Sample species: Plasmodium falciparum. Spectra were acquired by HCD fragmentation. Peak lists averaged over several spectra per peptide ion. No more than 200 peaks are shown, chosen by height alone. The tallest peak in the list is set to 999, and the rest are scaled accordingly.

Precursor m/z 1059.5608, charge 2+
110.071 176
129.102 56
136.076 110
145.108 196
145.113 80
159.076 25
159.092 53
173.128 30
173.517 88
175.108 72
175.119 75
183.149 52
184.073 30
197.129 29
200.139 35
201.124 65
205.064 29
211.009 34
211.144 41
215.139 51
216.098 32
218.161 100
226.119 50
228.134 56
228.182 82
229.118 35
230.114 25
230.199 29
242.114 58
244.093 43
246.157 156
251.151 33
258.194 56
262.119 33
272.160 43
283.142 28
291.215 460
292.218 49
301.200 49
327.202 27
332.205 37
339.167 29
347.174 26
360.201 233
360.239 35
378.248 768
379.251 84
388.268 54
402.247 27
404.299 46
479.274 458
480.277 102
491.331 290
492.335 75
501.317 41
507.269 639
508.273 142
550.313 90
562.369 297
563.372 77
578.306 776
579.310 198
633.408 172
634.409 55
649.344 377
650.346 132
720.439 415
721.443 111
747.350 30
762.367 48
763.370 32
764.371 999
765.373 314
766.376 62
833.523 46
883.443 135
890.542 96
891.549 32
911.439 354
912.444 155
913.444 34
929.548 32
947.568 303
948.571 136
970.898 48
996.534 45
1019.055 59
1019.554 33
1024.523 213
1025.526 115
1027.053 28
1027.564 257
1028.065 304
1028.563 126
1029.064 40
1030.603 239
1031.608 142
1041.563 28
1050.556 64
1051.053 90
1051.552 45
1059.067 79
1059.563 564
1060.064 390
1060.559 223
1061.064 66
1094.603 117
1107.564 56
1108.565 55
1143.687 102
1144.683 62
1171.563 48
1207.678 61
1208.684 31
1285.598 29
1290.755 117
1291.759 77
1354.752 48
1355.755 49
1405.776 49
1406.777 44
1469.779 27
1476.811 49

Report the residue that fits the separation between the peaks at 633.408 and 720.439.
The two peaks differ by 87.031; this matches serine (S), residue mass 87.032.

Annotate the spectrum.
y1 +K(itraq4): 291.22
y2 +S: 378.25
y3 +I: 491.33
y4 +A: 562.37
y5 +A: 633.41
y6 +S: 720.44
y7 +I: 833.52
y8 +G: 890.54
y9 +G: 947.57
y10 +M(ox): 1094.60
y11 +L: 1207.68
y12 +F: 1354.75
y13 +D: 1469.78
b1 +(itraq4)-T: 246.16
b2 +N: 360.20
b3 +F: 507.27
b4 +A: 578.31
b5 +A: 649.34
b6 +D: 764.37
b7 +F: 911.44
b8 +L: 1024.52
b9 +M(ox): 1171.56
b11 +GG: 1285.60
y2-H2O: 360.24
y9-H2O: 929.55
y10-CH4SO: 1030.60
y11-CH4SO: 1143.69
y12-CH4SO: 1290.76
y13-CH4SO: 1405.78
y14-CH4SO: 1476.81
b6-NH3: 747.35
b9-CH4SO: 1107.56
a1: 218.16
a2: 332.21
a3: 479.27
a4: 550.31
a7: 883.44
a8: 996.53
precursor-CH4SO²⁺: 1027.56
precursor-H2O²⁺: 1050.56
precursor-NH3²⁺: 1051.05
precursor²⁺: 1059.56
int(SA): 159.08
int(IS-CO): 173.13
int(IS): 201.12
int(M(ox)G): 205.06
int(GGI): 228.13
int(SAA): 230.11
int(NF): 262.12
int(ISA): 272.16
intact tag: 145.11
y1+i: 292.22
y2+i: 379.25
a3+i: 480.28
y3+i: 492.34
b3+i: 508.27
y4+i: 563.37
b4+i: 579.31
y5+i: 634.41
b5+i: 650.35
y6+i: 721.44
b6+i: 765.37
b6+2i: 766.38
y8+i: 891.55
b7+i: 912.44
b7+2i: 913.44
y9+i: 948.57
b8+i: 1025.53
precursor-CH4SO²⁺+i: 1028.07
precursor-CH4SO²⁺+2i: 1028.56
precursor-CH4SO²⁺+3i: 1029.06
y10-CH4SO+i: 1031.61
precursor-NH3²⁺+i: 1051.55
precursor²⁺+i: 1060.06
precursor²⁺+2i: 1060.56
precursor²⁺+3i: 1061.06
b9-CH4SO+i: 1108.57
y11-CH4SO+i: 1144.68
y11+i: 1208.68
y12-CH4SO+i: 1291.76
y12+i: 1355.76
y13-CH4SO+i: 1406.78

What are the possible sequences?
(itraq4)-TNFAADFLM(ox)GGISAAISK(itraq4)
Confidence in the match: very strong, 99%